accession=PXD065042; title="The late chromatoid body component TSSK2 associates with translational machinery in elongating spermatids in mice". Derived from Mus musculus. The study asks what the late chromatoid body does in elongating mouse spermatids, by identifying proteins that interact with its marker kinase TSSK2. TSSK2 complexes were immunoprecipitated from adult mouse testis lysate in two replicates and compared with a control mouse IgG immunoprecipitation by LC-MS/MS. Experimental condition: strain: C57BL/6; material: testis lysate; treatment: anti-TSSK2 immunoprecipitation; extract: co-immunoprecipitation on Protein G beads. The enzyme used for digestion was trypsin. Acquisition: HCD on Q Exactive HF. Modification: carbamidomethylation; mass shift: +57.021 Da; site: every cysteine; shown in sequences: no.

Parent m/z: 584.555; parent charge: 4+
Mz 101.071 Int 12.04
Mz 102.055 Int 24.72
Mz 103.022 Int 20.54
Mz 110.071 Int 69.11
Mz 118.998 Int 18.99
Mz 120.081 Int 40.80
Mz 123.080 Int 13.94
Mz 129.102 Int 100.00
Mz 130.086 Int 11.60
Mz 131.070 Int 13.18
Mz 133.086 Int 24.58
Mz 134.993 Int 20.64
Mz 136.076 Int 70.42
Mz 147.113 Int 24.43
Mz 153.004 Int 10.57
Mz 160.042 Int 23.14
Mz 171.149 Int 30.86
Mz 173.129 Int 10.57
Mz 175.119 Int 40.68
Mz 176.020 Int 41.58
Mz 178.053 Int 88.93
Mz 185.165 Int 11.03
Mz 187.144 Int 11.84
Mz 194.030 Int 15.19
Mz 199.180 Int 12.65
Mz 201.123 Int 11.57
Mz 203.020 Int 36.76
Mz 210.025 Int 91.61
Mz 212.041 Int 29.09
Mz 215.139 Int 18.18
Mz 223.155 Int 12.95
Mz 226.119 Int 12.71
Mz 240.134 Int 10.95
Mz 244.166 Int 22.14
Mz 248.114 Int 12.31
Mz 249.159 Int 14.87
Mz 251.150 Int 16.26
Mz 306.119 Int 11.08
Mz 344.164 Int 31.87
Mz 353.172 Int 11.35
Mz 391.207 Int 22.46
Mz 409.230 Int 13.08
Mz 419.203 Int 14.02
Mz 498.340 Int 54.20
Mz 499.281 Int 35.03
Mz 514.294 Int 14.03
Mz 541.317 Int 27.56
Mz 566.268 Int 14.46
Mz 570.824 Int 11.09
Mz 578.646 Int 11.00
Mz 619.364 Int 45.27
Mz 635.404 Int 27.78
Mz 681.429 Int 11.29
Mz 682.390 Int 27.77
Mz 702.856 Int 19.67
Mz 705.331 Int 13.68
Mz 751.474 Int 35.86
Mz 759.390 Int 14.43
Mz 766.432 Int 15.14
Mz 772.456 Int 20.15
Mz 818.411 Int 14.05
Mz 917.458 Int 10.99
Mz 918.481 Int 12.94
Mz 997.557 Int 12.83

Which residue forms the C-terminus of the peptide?
Arginine, symbol R.

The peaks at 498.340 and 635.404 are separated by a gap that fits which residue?
Peak-to-peak difference 137.064; matches histidine (H), residue mass 137.059.

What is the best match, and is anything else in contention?
HLEHSTIIYEDPQHHPLLR (confidence 0.99)

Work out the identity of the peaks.
Imm-Q: 101.071
Imm-E: 102.055
Imm-H: 110.071
Imm-Y: 136.076
y1: 175.119
a2: 223.155
b2: 251.150
b6-H2O++: 344.164
b6++: 353.172
y4: 498.340
y8++: 499.281
y5: 635.404
y11++: 702.856
b6: 705.331
y12++: 759.390
y6: 772.456
b7: 818.411
y8: 997.557